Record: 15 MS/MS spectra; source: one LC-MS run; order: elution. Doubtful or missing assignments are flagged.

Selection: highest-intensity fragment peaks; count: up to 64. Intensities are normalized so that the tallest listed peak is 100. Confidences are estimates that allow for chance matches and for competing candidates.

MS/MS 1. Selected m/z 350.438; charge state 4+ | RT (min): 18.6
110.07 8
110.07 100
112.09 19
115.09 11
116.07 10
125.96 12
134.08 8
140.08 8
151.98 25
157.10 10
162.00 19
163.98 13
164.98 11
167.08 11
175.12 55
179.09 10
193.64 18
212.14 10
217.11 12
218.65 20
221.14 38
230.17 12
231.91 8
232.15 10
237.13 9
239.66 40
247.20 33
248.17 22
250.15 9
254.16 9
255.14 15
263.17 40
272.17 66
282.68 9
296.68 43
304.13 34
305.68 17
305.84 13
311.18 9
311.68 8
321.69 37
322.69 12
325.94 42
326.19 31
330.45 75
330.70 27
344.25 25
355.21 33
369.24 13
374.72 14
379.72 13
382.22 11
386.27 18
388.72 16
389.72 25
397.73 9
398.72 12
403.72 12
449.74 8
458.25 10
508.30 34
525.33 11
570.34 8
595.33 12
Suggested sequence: [TMT6plex]-RHS[Phospho]PSPRPR (likely) / [TMT6plex]-RHSPS[Phospho]PRPR (unlikely)
Same sequence; the site is what is uncertain.
Interpreted peaks, assuming the first:
ion	m/z
imm(H)	110.07
imm(R-NH3)	112.09
y1	175.12
b1 2+	193.64
intact tag	230.17
y2-H2O	254.16
y2-NH3	255.14
y4 2+	263.17
y2	272.17
b3-H3PO4 2+	296.68
parent-H3PO4 4+	325.94
parent-H3PO4 4+ iso1	326.19
y6 2+	355.21
b1	386.27
b5-H3PO4 2+	388.72
y7-H3PO4 2+	389.72
y8-H3PO4 2+	458.25
y4-NH3	508.30
y4	525.33
y5-NH3	595.33

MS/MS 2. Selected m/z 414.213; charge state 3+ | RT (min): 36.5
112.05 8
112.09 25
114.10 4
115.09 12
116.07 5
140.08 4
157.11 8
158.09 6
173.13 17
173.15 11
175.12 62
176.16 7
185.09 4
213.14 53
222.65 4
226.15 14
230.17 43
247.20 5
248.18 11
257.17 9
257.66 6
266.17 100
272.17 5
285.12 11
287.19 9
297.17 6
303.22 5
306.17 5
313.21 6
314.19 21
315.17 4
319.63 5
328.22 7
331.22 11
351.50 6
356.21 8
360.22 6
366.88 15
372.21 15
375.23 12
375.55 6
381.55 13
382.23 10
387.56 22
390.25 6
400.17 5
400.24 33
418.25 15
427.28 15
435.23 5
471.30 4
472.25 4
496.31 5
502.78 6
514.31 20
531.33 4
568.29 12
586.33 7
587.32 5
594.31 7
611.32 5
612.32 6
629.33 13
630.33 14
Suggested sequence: [TMT6plex]-TS[Phospho]PDSLRR (possible) / [TMT6plex]-T[Phospho]SPDSLRR (possible)
Same sequence; the site is what is uncertain.
Interpreted peaks, assuming the first:
ion	m/z
imm(R-NH3)	112.09
y1-H2O	157.11
y1-NH3	158.09
y1	175.12
y3 2+	222.65
intact tag	230.17
y4-H2O 2+	257.17
y4-NH3 2+	257.66
y4 2+	266.17
a1	303.22
y2-H2O	313.21
y2-NH3	314.19
y5-NH3 2+	315.17
b1	331.22
y6 2+	372.21
parent-H3PO4 3+	381.55
b2-H3PO4	400.24
y3-NH3	427.28
y4-NH3	514.31
y4	531.33
b4-H3PO4	612.32
y5-NH3	629.33

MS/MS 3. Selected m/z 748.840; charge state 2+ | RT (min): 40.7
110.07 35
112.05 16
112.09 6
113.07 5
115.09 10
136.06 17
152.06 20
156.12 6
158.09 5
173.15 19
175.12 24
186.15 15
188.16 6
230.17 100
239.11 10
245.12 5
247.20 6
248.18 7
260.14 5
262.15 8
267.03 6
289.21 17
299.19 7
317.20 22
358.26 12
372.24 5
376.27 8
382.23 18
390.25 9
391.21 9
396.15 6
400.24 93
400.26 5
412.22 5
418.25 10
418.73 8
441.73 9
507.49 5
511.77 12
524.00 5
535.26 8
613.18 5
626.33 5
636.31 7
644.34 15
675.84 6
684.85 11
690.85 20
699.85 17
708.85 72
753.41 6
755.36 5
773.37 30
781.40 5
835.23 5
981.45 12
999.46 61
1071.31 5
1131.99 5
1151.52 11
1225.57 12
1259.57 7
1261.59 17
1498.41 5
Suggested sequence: [TMT6plex]-ST[Phospho]PEHTWSSR (likely) / [TMT6plex]-STPEHT[Phospho]WSSR (unlikely)
Same sequence; the site is what is uncertain.
Interpreted peaks, assuming the first:
ion	m/z
imm(H)	110.07
imm(R-NH3)	112.09
y1-NH3	158.09
y1	175.12
intact tag	230.17
y2-NH3	245.12
y2	262.15
a1	289.21
b1	317.20
b2-H3PO4	400.24
y4	535.26
b4-H3PO4	626.33
y5	636.31
parent-H3PO4 2+	699.85
y6-H2O	755.36
y6	773.37
y8-H2O	981.45
y8	999.46

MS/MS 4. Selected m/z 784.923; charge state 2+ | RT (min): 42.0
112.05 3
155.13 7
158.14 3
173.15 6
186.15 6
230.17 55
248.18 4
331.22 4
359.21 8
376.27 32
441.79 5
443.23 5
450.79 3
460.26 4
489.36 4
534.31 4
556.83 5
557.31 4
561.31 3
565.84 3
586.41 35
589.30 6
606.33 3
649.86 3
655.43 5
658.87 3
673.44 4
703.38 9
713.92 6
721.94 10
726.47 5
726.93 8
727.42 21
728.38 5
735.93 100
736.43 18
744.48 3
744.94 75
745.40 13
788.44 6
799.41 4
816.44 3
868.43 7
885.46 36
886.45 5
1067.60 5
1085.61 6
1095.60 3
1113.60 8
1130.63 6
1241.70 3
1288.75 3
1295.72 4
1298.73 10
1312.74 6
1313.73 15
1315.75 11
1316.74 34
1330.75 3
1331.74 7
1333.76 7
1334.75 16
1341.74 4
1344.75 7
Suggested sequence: [TMT6plex]-ETERAS[Phospho]PIK[TMT6plex] (confident)
Backbone bonds with an ion: 8 of 8
Interpreted peaks:
ion	m/z
intact tag	230.17
a1	331.22
b1	359.21
y1	376.27
y6-H3PO4 2+	441.79
b6-H3PO4 2+	443.23
b2	460.26
y2	489.36
y8-H3PO4 2+	556.83
a3	561.31
y3	586.41
b3	589.30
y4-H3PO4	655.43
y5-H3PO4	726.47
b4-NH3	728.38
parent-H3PO4 2+	735.93
b4	745.40
a5	788.44
b5-NH3	799.41
b5	816.44
b6-H3PO4	885.46
b8-H3PO4	1095.60

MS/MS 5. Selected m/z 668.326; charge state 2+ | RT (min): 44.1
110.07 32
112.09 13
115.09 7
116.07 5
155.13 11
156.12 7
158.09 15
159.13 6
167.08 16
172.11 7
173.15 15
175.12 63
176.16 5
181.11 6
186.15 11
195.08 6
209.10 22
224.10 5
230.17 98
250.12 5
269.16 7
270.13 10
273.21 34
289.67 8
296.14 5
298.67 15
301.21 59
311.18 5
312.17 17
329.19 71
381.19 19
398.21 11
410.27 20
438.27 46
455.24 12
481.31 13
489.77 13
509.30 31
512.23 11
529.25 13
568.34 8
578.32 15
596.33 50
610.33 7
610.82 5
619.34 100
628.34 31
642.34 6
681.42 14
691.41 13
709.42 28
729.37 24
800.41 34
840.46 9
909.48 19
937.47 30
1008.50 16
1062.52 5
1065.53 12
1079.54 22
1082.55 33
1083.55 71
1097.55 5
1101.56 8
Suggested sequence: [TMT6plex]-AHASLMS[Phospho]PGR (confident)
Backbone bonds with an ion: 8 of 9
Interpreted peaks:
ion	m/z
imm(H)	110.07
imm(R-NH3)	112.09
y1-NH3	158.09
y1	175.12
int. HA-CO	181.11
int. HA	209.10
intact tag	230.17
a1	273.21
int. HAS	296.14
b1	301.21
y3-H2O	311.18
y3-NH3	312.17
y3	329.19
y4-H3PO4	398.21
a2	410.27
b2	438.27
b7-H3PO4 2+	455.24
a3	481.31
b3	509.30
y5-H3PO4	529.25
a4	568.34
b4-H2O	578.32
b4	596.33
parent-H3PO4 2+	619.34
y6-H3PO4	642.34
a5	681.42
b5-H2O	691.41
b5	709.42
y7-H3PO4	729.37
y8-H3PO4	800.41
b6	840.46
b7-H3PO4	909.48
y9-H3PO4	937.47

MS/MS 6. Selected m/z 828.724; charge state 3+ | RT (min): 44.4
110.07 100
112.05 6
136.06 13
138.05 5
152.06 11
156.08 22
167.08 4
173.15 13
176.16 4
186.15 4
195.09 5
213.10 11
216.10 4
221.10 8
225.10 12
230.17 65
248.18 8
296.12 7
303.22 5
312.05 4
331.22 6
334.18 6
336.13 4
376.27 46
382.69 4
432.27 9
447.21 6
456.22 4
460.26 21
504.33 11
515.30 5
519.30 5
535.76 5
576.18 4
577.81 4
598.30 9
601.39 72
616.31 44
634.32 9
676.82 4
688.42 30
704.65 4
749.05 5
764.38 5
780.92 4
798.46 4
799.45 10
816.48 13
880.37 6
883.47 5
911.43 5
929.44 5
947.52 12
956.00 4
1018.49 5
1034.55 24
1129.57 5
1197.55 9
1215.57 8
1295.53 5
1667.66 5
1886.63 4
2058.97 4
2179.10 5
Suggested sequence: [TMT6plex]-TESSPSEAS[Phospho]QHSMQSPQK[TMT6plex] (possible) / [TMT6plex]-TESS[Phospho]PSEASQHSMQSPQK[TMT6plex] (unlikely) / [TMT6plex]-TESSPS[Phospho]EASQHSMQSPQK[TMT6plex] (unlikely)
Same sequence; the site is what is uncertain.
Interpreted peaks, assuming the first:
ion	m/z
imm(H)	110.07
int. QS	216.10
int. HS	225.10
intact tag	230.17
a1	303.22
b1	331.22
y1	376.27
a2	432.27
b2	460.26
y2	504.33
a3	519.30
y3	601.39
b4-H2O	616.31
b4	634.32
b11-H3PO4 2+	676.82
y4	688.42
y5-H2O	798.46
y5-NH3	799.45
y5	816.48
b7-H2O	929.44
y6	947.52
b8	1018.49
y7	1034.55
b10-H3PO4	1215.57
b10-H2O	1295.53

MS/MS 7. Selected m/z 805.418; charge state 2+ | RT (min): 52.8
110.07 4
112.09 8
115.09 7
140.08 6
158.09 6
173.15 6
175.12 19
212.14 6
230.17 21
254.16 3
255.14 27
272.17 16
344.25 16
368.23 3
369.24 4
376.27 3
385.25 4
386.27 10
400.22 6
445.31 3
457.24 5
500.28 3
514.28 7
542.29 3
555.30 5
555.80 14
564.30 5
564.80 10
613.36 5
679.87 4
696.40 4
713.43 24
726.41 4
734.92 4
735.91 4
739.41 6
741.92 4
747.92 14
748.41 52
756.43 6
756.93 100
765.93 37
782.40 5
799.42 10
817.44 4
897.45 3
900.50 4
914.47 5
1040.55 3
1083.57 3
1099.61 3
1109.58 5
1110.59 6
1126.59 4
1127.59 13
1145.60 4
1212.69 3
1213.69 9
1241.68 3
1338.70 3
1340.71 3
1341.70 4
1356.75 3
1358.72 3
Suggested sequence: [TMT6plex]-RSAS[Phospho]ADNLTLPR (likely) / [TMT6plex]-RS[Phospho]ASADNLTLPR (unlikely)
Same sequence; the site is what is uncertain.
Interpreted peaks, assuming the first:
ion	m/z
imm(R-NH3)	112.09
y1-NH3	158.09
y1	175.12
intact tag	230.17
y2-H2O	254.16
y2-NH3	255.14
y2	272.17
y3-NH3	368.23
y3	385.25
b1	386.27
b6-H3PO4 2+	400.22
a2	445.31
b7-H3PO4 2+	457.24
b9-H3PO4 2+	564.30
b4-H3PO4	613.36
y6-NH3	696.40
y6	713.43
parent-H3PO4 2+	756.43
b6-H3PO4	799.42
y11-H3PO4	1126.59
b9-H3PO4	1127.59

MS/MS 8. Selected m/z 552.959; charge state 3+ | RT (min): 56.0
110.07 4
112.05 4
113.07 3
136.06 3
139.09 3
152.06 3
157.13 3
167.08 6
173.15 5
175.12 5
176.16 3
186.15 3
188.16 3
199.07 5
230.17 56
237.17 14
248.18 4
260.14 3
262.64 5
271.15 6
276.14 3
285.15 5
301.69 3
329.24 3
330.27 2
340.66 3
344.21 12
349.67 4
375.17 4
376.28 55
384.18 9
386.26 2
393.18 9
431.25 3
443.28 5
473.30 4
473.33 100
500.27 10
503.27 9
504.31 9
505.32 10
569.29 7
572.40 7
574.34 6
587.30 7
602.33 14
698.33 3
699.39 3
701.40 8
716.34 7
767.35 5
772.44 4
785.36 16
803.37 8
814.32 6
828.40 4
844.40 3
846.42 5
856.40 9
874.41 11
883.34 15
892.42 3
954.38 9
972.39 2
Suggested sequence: [TMT6plex]-NSS[Phospho]SESAIVPK[TMT6plex] (likely) / [TMT6plex]-NSSS[Phospho]ESAIVPK[TMT6plex] (unlikely)
Same sequence; the site is what is uncertain.
Interpreted peaks, assuming the first:
ion	m/z
intact tag	230.17
y2 2+	237.17
b1	344.21
y1	376.28
b2	431.25
y2	473.33
b3-H3PO4	500.27
y3	572.40
b4-H3PO4	587.30
b5-H3PO4	716.34
b6-H3PO4	803.37
b5	814.32
b7-H3PO4	874.41
b6-H2O	883.34
b7-H2O	954.38
b7	972.39

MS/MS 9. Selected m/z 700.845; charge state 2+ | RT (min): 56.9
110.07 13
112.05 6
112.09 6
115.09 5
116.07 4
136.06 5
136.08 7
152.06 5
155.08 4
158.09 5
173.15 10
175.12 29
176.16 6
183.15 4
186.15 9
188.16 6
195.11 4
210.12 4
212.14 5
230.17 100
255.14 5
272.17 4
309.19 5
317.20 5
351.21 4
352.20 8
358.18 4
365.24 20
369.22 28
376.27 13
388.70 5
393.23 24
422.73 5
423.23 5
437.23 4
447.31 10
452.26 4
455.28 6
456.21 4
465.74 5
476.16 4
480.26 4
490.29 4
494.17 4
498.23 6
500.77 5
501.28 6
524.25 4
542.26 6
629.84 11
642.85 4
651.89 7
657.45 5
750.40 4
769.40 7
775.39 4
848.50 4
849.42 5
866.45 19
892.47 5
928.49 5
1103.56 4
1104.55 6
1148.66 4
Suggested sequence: [TMT6plex]-YPPYTT[Phospho]PPR (probable)
Backbone bonds with an ion: 6 of 8
Interpreted peaks:
ion	m/z
imm(R-NH3)	112.09
imm(Y)	136.08
y1-NH3	158.09
y1	175.12
intact tag	230.17
y2-NH3	255.14
y2	272.17
y3-H2O	351.21
y3-NH3	352.20
int. PPY	358.18
a1	365.24
y3	369.22
b1	393.23
y4-H3PO4	452.26
b2	490.29
b4	750.40

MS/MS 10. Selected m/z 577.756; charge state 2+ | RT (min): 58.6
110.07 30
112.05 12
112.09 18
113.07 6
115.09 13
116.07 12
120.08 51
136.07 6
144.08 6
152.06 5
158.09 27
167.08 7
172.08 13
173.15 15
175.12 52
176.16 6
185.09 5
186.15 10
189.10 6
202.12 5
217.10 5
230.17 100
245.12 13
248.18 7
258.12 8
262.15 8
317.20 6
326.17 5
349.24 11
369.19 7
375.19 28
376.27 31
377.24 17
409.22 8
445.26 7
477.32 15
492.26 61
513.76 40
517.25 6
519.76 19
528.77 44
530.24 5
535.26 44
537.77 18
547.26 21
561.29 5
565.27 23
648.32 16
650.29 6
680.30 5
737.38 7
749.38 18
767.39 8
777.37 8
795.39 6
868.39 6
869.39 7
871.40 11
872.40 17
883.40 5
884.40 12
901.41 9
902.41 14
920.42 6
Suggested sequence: [TMT6plex]-FDS[Phospho]SFSR (possible) / [TMT6plex]-FDSS[Phospho]FSR (possible)
Same sequence; the site is what is uncertain.
Interpreted peaks, assuming the first:
ion	m/z
imm(R-NH3)	112.09
imm(F)	120.08
y1-NH3	158.09
y1	175.12
intact tag	230.17
y2-NH3	245.12
y2	262.15
a1	349.24
b1	377.24
y3	409.22
b2	492.26
parent-H3PO4 2+	528.77
b3-H3PO4	561.29
y5-H3PO4	565.27
b4-H3PO4	648.32
y6-H3PO4	680.30
b5-H3PO4	795.39

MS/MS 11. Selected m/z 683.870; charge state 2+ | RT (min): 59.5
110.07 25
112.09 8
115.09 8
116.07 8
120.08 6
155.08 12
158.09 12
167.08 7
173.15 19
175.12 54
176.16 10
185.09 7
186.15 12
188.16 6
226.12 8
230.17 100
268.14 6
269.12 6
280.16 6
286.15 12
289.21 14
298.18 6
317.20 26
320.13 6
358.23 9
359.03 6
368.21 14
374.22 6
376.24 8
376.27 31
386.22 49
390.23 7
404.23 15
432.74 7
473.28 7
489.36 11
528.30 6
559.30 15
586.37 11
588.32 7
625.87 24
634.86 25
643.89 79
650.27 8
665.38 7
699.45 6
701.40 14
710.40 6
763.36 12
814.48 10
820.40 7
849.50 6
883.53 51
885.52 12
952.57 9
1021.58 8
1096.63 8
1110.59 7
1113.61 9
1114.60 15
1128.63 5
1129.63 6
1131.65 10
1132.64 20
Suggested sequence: [TMT6plex]-SS[Phospho]PSILAVQR (confident)
Backbone bonds with an ion: 6 of 9
Interpreted peaks:
ion	m/z
imm(R-NH3)	112.09
y1-NH3	158.09
y1	175.12
intact tag	230.17
int. PSI-H2O	280.16
y2-NH3	286.15
a1	289.21
int. PSI	298.18
b1	317.20
b2-H3PO4	386.22
y4	473.28
y5	586.37
b4-H2O	650.27
y6	699.45
b5-H2O	763.36
y8	883.53

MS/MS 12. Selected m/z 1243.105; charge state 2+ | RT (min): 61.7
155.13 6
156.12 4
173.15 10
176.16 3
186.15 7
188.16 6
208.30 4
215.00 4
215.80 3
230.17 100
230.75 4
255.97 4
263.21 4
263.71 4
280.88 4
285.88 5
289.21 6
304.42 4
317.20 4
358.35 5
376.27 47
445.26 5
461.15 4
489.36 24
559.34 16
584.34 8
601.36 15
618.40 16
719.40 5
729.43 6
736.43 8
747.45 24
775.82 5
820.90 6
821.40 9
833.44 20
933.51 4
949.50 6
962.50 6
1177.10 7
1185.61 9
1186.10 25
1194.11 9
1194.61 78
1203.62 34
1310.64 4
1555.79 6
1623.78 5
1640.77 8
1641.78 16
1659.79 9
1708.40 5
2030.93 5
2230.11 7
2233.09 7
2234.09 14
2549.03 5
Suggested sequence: [TMT6plex]-SQRYSGAYGAS[Phospho]VSDEELK[TMT6plex] (possible) / [TMT6plex]-SQRYS[Phospho]GAYGASVSDEELK[TMT6plex] (possible)
Same sequence; the site is what is uncertain.
Interpreted peaks, assuming the first:
ion	m/z
intact tag	230.17
a1	289.21
b1	317.20
y1	376.27
b2	445.26
int. SDEE	461.15
y2	489.36
b3-NH3	584.34
b3	601.36
y3	618.40
y4-H2O	729.43
y4	747.45
b14-H3PO4 2+	820.90
b14-H3PO4 2+ iso1	821.40
b5-H2O	833.44
y6	949.50
b7-NH3	962.50
parent-H3PO4 2+	1194.11
b14-H3PO4	1640.77
b14-H3PO4 iso1	1641.78

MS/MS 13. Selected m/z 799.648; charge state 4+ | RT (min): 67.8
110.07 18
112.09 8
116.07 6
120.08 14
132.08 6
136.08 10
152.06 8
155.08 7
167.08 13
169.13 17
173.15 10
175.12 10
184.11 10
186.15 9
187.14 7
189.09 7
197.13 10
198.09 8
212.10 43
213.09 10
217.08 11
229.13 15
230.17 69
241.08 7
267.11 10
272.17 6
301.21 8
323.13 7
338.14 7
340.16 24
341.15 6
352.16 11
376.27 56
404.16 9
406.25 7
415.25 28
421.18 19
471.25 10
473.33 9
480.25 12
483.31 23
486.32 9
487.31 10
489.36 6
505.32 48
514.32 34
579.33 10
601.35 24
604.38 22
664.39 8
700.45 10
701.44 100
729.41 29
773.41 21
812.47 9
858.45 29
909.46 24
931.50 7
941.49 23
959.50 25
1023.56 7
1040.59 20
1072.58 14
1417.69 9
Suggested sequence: [TMT6plex]-GQVSQETLSEEAS[Phospho]SQATLPNQPVEK[TMT6plex] (unlikely) / [TMT6plex]-GQVSQETLSEEASS[Phospho]QATLPNQPVEK[TMT6plex] (unlikely) / [TMT6plex]-GQVSQETLSEEASSQAT[Phospho]LPNQPVEK[TMT6plex] (unlikely) / [TMT6plex]-GQVSQETLS[Phospho]EEASSQATLPNQPVEK[TMT6plex] (unlikely)
Same sequence; the site is what is uncertain.
Interpreted peaks, assuming the first:
ion	m/z
int. PV-CO	169.13
int. PN-CO	184.11
int. SE-CO	189.09
int. PV	197.13
int. PN	212.10
int. SE	217.08
intact tag	230.17
int. PNQ	340.16
y1	376.27
y5-H2O 2+	406.25
b2	415.25
a3	486.32
y2-H2O	487.31
y2	505.32
b3	514.32
b4	601.35
y3	604.38
y4	701.44
b5	729.41
y5-NH3	812.47
b6	858.45
a7	931.50
b7-H2O	941.49
b7	959.50
y7-NH3	1023.56
y7	1040.59
b8	1072.58
b11	1417.69

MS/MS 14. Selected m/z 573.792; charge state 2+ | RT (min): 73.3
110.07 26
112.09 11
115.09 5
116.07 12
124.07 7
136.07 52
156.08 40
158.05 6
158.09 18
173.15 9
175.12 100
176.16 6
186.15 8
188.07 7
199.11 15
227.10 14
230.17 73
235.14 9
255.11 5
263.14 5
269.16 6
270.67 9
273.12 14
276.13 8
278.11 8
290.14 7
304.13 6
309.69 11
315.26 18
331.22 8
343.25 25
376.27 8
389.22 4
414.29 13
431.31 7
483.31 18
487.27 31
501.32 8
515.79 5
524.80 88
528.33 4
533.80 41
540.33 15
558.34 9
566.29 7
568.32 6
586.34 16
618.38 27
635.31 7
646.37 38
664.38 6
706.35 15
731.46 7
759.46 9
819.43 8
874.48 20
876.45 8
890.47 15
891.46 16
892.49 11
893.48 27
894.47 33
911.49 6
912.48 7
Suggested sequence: [TMT6plex]-LAS[Phospho]YLDR (confident)
Backbone bonds with an ion: 5 of 6
Interpreted peaks:
ion	m/z
imm(R-NH3)	112.09
imm(Y)	136.07
y1-NH3	158.09
y1	175.12
intact tag	230.17
y2-NH3	273.12
y2	290.14
a1	315.26
b1	343.25
b2	414.29
b3-H3PO4	483.31
parent-H3PO4 2+	524.80
y4	566.29
y5-H3PO4	635.31
b4-H3PO4	646.37
y6-H3PO4	706.35
b5-H3PO4	759.46
b6-H3PO4	874.48

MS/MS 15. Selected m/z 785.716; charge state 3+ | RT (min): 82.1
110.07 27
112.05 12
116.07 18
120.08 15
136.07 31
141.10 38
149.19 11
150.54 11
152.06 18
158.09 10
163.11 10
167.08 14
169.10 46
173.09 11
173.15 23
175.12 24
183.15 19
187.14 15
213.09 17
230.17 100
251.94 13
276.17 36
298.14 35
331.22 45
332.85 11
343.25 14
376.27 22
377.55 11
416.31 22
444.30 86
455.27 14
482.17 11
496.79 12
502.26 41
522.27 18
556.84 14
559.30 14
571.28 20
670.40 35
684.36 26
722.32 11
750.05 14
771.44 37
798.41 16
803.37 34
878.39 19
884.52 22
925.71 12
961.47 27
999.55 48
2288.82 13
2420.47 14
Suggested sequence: [TMT6plex]-TLPETLDPAEYNIS[Phospho]PETR (confident)
Backbone bonds with an ion: 9 of 17
Interpreted peaks:
ion	m/z
imm(Y)	136.07
int. PA-CO	141.10
y1-NH3	158.09
int. PA	169.10
y1	175.12
int. DP	213.09
intact tag	230.17
y2	276.17
int. PAE	298.14
b1	331.22
a2	416.31
b2	444.30
y4	502.26
y5-H3PO4	571.28
b4	670.40
y6-H3PO4	684.36
b5	771.44
y7-H3PO4	798.41
b6	884.52
y8-H3PO4	961.47
b7	999.55

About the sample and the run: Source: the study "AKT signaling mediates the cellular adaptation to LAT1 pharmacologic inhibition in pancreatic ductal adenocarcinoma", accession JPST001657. Derived from Homo sapiens. Digested with trypsin. The measurements were made on Q Exactive.